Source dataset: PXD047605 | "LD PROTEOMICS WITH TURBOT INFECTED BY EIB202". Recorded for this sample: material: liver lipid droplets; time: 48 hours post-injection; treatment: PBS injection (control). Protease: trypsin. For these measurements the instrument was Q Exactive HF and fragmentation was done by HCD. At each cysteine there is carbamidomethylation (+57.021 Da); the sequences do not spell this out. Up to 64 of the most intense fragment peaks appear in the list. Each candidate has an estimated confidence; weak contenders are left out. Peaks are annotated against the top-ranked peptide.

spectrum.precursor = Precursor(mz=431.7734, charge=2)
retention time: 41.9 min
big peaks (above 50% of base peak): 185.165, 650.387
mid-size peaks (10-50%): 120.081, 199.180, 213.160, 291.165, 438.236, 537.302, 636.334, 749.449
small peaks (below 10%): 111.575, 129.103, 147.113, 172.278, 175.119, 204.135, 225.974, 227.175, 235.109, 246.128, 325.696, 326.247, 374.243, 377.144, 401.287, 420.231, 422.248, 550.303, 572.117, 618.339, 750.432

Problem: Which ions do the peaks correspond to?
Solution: a2 185.165 | y6 650.387 | b2 213.160 | y4 438.236 | y3 291.165 | y5 537.302 | y7 749.449 | imm. F 120.081 | y1-H2O 129.103 | y1 147.113 | y2 204.135 | b3 326.247 | y6 2+ 325.696 | y4-H2O 420.231 | FS internal 235.109

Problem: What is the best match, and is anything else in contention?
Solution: LVLVFSGK (99%)

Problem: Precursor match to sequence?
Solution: The error is -0.2 ppm relative to the theoretical m/z of 431.7735.

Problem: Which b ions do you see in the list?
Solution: b2 and b3.